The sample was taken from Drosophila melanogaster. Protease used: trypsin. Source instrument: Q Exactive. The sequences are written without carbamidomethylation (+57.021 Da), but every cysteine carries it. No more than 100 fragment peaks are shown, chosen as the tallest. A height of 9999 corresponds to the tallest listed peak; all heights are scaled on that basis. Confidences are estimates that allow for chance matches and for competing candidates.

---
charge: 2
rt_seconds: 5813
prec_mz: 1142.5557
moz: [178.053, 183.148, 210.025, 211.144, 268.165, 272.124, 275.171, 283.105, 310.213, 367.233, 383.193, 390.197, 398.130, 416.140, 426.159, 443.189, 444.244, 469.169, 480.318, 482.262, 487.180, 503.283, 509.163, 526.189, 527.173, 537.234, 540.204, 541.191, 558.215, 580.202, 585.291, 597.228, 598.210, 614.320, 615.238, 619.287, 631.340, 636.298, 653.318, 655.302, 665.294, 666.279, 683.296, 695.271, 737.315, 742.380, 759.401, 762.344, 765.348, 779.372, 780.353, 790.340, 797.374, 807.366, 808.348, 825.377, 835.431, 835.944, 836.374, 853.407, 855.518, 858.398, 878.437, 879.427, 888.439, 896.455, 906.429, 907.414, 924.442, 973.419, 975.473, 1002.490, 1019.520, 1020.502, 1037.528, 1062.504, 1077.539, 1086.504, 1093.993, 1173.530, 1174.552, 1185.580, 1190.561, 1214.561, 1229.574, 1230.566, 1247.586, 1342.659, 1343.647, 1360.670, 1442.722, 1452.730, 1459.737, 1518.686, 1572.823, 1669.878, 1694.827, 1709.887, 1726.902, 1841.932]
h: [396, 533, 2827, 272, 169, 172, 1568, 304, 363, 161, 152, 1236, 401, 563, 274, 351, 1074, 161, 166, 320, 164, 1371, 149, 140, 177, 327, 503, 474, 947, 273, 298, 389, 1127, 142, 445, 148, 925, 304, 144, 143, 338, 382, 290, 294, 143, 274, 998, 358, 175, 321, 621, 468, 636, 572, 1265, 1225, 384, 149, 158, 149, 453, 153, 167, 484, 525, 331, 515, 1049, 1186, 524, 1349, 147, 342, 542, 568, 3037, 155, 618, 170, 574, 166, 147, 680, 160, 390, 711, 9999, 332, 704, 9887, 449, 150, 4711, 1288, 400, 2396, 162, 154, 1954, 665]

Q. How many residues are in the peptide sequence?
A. 23 residues.

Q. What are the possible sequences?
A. AAEGNDGPIVLGQSSEQQLDGAK, probability 99%

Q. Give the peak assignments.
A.
183.148 → int PI-CO
211.144 → int PI
268.165 → int GPI
272.124 → b3
275.171 → y3
310.213 → int PIV
367.233 → int GPIV
383.193 → int DGPI
390.197 → y4
416.140 → int EGND
426.159 → b5-NH3
443.189 → b5
480.318 → int PIVLG
503.283 → y5
540.204 → b6-H2O
541.191 → b6-NH3
558.215 → b6
597.228 → b7-H2O
598.210 → b7-NH3
614.320 → y6-NH3
615.238 → b7
631.340 → y6
742.380 → y7-NH3
759.401 → y7
797.374 → a9
807.366 → b9-H2O
808.348 → b9-NH3
825.377 → b9
888.439 → y8
906.429 → b10-H2O
907.414 → b10-NH3
924.442 → b10
975.473 → y9
1019.520 → b11-H2O
1020.502 → b11-NH3
1037.528 → b11
1062.504 → y10
1173.530 → y11-NH3
1190.561 → y11
1229.574 → y12-H2O
1230.566 → y12-NH3
1247.586 → y12
1342.659 → y13-H2O
1343.647 → y13-NH3
1360.670 → y13
1442.722 → y14-NH3
1459.737 → y14
1572.823 → y15
1669.878 → y16
1709.887 → y17-NH3
1726.902 → y17
1841.932 → y18

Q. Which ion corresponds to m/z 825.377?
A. The peak at m/z 825.377 is b9: the first 9 residues (AAEGNDGPI), charge 1+.

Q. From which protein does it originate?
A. LD34461p (Tom20, Q95RF6), residues 134 to 156.

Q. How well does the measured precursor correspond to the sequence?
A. Referenced to the computed m/z of 1142.5562, the error is -0.5 ppm.

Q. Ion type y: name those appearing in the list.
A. y3, y4, y5, y6, y7, y8, y9, y10, y11, y12, y13, y14, y15, y16, y17 and y18.